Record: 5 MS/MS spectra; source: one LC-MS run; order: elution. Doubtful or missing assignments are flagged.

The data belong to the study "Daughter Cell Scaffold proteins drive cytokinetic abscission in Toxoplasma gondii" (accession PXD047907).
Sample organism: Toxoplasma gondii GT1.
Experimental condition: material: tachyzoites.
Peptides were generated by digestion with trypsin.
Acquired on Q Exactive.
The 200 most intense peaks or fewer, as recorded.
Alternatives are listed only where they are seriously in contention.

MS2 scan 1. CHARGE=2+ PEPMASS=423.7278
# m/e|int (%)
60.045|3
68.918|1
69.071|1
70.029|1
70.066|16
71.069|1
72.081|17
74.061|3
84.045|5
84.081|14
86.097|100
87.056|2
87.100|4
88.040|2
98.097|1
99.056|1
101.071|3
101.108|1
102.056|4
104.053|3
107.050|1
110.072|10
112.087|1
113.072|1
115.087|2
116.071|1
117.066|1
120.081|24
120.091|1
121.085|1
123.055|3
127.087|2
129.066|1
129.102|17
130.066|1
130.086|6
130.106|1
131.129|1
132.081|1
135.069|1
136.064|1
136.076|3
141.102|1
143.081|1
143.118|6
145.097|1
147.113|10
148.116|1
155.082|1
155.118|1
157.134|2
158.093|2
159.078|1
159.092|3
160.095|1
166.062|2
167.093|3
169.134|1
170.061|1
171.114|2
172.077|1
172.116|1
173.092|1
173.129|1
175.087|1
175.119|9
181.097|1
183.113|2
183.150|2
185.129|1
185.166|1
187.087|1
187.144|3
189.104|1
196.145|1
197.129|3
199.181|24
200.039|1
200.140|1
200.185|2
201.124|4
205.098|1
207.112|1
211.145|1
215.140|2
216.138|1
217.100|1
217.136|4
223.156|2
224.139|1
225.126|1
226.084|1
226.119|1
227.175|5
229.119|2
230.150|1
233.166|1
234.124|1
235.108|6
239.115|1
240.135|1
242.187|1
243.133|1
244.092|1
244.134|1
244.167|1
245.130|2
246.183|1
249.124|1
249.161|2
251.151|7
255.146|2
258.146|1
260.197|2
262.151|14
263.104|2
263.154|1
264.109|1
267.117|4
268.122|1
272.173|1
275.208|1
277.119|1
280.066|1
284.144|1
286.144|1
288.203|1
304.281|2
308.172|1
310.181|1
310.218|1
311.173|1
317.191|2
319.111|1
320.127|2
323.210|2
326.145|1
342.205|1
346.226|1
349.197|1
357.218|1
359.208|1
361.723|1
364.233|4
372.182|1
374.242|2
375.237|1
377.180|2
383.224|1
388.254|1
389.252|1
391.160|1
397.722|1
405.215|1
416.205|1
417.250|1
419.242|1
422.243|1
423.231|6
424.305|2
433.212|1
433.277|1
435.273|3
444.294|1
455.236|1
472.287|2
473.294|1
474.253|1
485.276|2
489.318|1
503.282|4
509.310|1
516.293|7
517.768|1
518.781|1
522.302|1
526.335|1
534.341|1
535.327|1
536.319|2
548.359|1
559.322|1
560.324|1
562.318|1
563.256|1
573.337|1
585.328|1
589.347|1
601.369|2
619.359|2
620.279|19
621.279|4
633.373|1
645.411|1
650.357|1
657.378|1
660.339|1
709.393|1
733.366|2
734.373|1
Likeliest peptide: LLGWDSR [0.55]
Fragment assignments: 86.097 [immonium L/I]; 199.181 [a2]; 620.279 [y5]; 262.151 [y2]; 175.119 [y1]; 227.175 [b2]; 87.100 [immonium L/I M+1]; 621.279 [y5 M+1]; 60.045 [immonium S]; 159.092 [immonium W]; 88.040 [immonium D]; 733.366 [y6]; 158.093 [y1-NH3]; 200.185 [a2 M+1]; 377.180 [y3]; 734.373 [y6 M+1]; 563.256 [y4]; 112.087 [immonium R-NH3]; 263.154 [y2 M+1]; 160.095 [immonium W M+1]
Apparently also in the isolation window: IIDFGLSTHFEASKK [z=4] - 147.113 [y1]; 275.208 [y2]; 342.205 [b3]; 433.277 [y4]; 562.318 [y5]; 709.393 [y6]

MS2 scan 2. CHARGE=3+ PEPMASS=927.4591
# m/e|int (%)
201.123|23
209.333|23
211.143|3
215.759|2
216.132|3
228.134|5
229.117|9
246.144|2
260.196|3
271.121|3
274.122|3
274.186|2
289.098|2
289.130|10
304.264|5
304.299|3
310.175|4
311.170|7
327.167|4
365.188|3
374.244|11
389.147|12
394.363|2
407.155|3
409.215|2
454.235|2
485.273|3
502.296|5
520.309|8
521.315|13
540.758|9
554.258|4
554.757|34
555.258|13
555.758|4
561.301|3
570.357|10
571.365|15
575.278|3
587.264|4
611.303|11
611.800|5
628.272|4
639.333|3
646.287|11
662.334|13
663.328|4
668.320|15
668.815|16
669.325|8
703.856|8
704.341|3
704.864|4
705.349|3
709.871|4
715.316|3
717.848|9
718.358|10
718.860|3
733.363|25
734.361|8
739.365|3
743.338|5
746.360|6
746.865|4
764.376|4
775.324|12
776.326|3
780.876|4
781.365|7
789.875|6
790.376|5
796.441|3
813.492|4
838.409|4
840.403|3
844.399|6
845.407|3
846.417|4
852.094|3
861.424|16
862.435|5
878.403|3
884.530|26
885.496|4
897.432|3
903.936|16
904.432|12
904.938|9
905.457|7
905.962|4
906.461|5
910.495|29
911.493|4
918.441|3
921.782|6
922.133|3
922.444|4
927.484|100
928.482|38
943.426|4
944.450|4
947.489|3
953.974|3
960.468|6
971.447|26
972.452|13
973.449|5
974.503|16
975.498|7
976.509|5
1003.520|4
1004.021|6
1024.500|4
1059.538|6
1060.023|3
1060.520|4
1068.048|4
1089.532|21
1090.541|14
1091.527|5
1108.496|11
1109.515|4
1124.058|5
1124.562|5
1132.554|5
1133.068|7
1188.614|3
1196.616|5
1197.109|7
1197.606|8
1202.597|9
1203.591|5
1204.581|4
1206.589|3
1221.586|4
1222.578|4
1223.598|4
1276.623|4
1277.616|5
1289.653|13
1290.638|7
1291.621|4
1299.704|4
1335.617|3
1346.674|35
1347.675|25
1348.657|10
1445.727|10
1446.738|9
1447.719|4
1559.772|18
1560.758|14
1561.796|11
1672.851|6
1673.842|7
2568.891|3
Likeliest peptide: DLC[+57.0215]KEEPVHINVGSLDLQAC[+57.0215]QNIK [0.99]
Fragment assignments: 1346.674 [y12]; 554.757 [b9^2]; 971.447 [b8]; 1347.675 [y12 M+1]; 733.363 [y6]; 201.123 [a2]; 1089.532 [y9]; 1559.772 [y14]; 861.424 [y7]; 903.936 [b16^2]; 974.503 [y8]; 668.320 [b11^2]; 1090.541 [y9 M+1]; 662.334 [y5]; 555.258 [b9^2 M+1]; 1289.653 [y11]; 972.452 [b8 M+1]; 904.432 [b16^2 M+1]; 775.324 [b6]; 389.147 [b3]; 611.303 [b10^2]; 646.287 [b5]; 374.244 [y3]; 1108.496 [b9]; 289.130 [internal-C[+57.0215]K]; 1445.727 [y13]; 717.848 [b12^2]; 1202.597 [y10]; 229.117 [b2]; 904.938 [b16^2 M+2]; 1446.738 [y13 M+1]; 734.361 [y6 M+1]; 1197.606 [y21^2 M+2]; 905.457 [y16^2]; 781.365 [b14-NH3^2]; 1673.842 [y15 M+1]; 1197.109 [y21^2 M+1]; 960.468 [b17^2]; 921.782 [precursor-NH3^3]; 1004.021 [y18^2 M+1]; 844.399 [y7-NH3]; 1059.538 [y19-NH3^2]; 1672.851 [y15]; 789.875 [b14^2]; 746.360 [b13^2]; 862.435 [y7 M+1]; 790.376 [b14^2 M+1]; 1203.591 [y10 M+1]; 228.134 [internal-IN]; 1124.562 [y20-NH3^2 M+1]; 611.800 [b10^2 M+1]; 906.461 [y16^2 M+2]; 1132.554 [y20^2]; 1124.058 [y20-NH3^2]; 1196.616 [y21^2]; 973.449 [b8 M+2]; 502.296 [y4]; 1060.520 [b19^2 M+1]; 780.876 [b14-H2O^2]; 1068.048 [y19^2]; 1221.586 [b10]; 1276.623 [y22^2]; 1003.520 [y18^2]; 628.272 [b5-H2O]; 746.865 [b13^2 M+1]; 1024.500 [b18^2]; 846.417 [b15^2]; 905.962 [y16^2 M+1]; 555.758 [b9^2 M+2]; 274.122 [internal-LC[+57.0215]]; 1060.023 [b19^2]; 1335.617 [b11]; 260.196 [y2]; 845.407 [y7-NH3 M+1]; 776.326 [b6 M+1]; 485.273 [y4-NH3]

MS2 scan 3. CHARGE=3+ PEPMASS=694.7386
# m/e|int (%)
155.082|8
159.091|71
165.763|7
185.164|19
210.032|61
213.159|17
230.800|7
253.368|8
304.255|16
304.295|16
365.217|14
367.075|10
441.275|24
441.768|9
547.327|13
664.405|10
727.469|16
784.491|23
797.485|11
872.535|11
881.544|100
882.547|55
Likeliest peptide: VLIATLADAFWPGPLSIVAK [0.90]
Fragment assignments: 881.544 [y9]; 159.091 [immonium W]; 882.547 [y9 M+1]; 441.275 [y9^2]; 784.491 [y8]; 185.164 [a2]; 213.159 [b2]; 727.469 [y7]; 365.217 [internal-PGPL]; 155.082 [internal-PG]

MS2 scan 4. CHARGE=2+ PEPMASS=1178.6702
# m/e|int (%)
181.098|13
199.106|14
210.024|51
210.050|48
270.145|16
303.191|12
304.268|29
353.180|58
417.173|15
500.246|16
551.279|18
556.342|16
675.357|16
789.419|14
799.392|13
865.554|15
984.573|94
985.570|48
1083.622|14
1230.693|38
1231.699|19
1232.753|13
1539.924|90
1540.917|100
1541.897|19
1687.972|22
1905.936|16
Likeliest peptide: DALPTATFPLVFVPVLGLEQTK [0.60]
Fragment assignments: 1540.917 [y14 M+1]; 984.573 [y9]; 1539.924 [y14]; 985.570 [y9 M+1]; 1230.693 [y11]; 1231.699 [y11 M+1]; 551.279 [b6-H2O]; 556.342 [internal-PLVFV]; 675.357 [y6]; 1083.622 [y10]; 799.392 [b8-H2O]

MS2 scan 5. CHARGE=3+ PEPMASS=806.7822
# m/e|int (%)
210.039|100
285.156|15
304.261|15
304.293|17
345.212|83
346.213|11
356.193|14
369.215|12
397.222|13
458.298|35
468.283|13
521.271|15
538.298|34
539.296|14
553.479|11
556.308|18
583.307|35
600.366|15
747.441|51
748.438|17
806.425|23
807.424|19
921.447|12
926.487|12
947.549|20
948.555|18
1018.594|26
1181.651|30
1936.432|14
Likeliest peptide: GLNASLPASLVDVYATVFAALPTK [0.90]
Fragment assignments: 345.212 [y3]; 747.441 [y7]; 458.298 [y4]; 583.307 [internal-PASLVD]; 538.298 [b6-H2O]; 1181.651 [y11]; 1018.594 [y10]; 947.549 [y9]; 556.308 [b6]; 948.555 [y9 M+1]; 748.438 [y7 M+1]; 600.366 [y6]; 285.156 [b3]; 356.193 [b4]; 539.296 [b6-H2O M+1]; 468.283 [internal-PASLV]; 369.215 [internal-ASLP]; 346.213 [y3 M+1]